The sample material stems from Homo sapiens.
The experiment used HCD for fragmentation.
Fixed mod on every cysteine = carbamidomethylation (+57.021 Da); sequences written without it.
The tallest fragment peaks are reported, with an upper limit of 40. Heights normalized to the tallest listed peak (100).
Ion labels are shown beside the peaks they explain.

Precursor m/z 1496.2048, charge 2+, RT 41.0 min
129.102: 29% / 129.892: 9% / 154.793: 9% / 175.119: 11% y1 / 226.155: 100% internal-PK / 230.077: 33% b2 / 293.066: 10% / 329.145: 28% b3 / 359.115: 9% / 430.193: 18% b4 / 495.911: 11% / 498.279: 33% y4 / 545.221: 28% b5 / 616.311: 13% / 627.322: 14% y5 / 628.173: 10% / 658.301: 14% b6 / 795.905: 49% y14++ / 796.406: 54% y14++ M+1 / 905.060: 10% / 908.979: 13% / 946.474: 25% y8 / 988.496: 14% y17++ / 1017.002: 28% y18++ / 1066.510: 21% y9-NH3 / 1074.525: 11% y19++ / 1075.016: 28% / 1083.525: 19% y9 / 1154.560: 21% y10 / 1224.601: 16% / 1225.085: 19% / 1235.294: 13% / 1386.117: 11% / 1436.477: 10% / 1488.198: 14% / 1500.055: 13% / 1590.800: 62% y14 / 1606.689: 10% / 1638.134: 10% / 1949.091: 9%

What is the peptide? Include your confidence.
NDVTDIADDGCPKPPEIAHGYVEHSVR (prob. 0.99)

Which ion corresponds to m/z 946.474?
At m/z 946.474 the ion is y8, which denotes the last 8 residues (GYVEHSVR), charge 1+.

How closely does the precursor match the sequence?
Against the calculated m/z of 1496.1987, the error is +4.1 ppm.